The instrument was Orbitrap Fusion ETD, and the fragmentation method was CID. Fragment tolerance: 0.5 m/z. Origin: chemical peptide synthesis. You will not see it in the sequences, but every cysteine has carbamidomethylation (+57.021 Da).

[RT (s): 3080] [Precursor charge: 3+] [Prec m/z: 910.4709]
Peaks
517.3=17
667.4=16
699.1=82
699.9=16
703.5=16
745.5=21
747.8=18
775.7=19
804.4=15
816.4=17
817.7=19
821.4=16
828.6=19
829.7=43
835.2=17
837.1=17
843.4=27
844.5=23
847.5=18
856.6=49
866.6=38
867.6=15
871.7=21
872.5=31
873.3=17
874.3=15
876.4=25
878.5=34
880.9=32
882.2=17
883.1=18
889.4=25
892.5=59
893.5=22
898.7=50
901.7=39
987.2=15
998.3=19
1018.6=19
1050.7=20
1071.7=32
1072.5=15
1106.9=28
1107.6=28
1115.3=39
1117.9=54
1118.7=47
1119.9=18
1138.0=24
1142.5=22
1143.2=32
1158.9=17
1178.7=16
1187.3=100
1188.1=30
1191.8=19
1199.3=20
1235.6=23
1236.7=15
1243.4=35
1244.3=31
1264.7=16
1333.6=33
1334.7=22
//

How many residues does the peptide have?
Its length is 24 residues.

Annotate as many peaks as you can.
517.3 (y5) | 747.8 (y13 2+) | 804.4 (y14 2+) | 829.7 (y22 3+) | 856.6 (b15 2+) | 880.9 (b23 3+) | 998.3 (y17 2+) | 1018.6 (y9) | 1050.7 (b18 2+) | 1071.7 (y18 2+) | 1115.3 (y19 2+) | 1158.9 (y20 2+) | 1187.3 (y21 2+) | 1235.6 (b11) | 1236.7 (b11 M+1) | 1243.4 (y22 2+)

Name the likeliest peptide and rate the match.
DQLGSSFYSHLPELHIFQIKGEIA [near certain]